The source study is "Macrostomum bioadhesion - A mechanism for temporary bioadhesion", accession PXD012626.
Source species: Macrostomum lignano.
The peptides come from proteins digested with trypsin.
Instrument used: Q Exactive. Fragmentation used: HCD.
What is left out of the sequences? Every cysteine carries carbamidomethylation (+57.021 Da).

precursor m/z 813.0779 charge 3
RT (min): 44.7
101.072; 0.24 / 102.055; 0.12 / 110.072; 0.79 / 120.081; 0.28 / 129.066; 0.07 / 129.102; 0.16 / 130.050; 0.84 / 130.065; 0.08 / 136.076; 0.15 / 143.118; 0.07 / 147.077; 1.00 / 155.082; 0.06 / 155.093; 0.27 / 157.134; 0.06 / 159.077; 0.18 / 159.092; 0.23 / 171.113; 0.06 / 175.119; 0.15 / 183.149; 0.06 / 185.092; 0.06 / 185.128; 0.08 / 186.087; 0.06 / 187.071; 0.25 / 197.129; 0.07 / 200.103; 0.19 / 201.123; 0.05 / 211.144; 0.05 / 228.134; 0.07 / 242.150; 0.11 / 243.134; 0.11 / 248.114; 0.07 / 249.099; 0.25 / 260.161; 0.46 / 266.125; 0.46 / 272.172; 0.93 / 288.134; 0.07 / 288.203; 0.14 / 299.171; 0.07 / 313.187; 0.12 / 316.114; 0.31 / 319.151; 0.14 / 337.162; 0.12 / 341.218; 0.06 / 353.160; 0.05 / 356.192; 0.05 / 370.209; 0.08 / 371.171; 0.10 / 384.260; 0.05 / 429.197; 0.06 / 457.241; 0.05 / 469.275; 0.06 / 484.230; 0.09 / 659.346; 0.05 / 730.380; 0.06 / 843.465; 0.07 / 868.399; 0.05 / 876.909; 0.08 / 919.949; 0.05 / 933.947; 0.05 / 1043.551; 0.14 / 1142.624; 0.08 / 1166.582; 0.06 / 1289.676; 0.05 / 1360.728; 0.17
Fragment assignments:
y(1)	147.08
y(2)	260.16
b(2)	187.07
b(3)	316.11
b(4)	429.20
b(9)++	484.23
b(16)++	876.91
y(1)-H2O	129.07
y(1)-NH3	130.05
y(2)-H2O	242.15
y(2)-NH3	243.13
y(3)-H2O	370.21
b(16)-NH3++	868.40
a(2)	159.08
QGI internal	299.17
IAQ internal	313.19
imm(Q)	101.07
imm(E)	102.06
imm(H)	110.07
Match: DAELSSLHNKVEDEQGIIAQLQ [0.90]
Chemical formula: C103H169N29O39
Calculated monoisotopic mass: 2436.2132 Da
Precursor error: -0.6 ppm
Precursor neutral mass: 2436.212 Da
Cleavage: one end was not made by the enzyme
Order taken from the database: D1-A2, S5-N9, K10-G16, I17-Q20